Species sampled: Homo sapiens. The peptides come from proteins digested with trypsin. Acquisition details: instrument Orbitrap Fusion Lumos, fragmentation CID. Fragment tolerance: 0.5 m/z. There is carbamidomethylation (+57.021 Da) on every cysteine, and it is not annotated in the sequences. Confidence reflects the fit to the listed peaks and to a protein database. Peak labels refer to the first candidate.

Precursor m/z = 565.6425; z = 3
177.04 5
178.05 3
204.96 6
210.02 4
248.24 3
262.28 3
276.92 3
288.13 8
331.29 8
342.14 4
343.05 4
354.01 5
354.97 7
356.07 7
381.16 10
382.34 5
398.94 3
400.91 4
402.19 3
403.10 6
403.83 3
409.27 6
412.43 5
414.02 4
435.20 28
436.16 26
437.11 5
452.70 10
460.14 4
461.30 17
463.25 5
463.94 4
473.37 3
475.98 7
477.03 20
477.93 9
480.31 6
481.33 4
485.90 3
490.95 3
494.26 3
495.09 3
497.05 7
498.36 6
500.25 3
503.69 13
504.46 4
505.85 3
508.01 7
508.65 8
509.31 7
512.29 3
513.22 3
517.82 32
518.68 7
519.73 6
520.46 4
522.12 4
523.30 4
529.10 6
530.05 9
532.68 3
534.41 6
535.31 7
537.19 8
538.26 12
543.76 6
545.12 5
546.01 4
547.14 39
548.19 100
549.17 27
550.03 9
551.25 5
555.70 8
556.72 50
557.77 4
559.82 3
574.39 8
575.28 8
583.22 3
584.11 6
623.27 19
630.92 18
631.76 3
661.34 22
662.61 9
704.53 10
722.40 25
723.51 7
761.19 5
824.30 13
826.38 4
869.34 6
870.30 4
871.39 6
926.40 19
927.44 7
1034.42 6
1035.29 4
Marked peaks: b5 548.19 | b4 435.20 | b5 isotope 549.17 | b8++ 477.03 | y10++ 630.92 | b7 824.30 | b12++ 704.53 | y2 288.13
Assignment: LSM(ox)SLM(ox)EQLLKTLR
Confidence: 0.35
Neutral mass: 1693.906 Da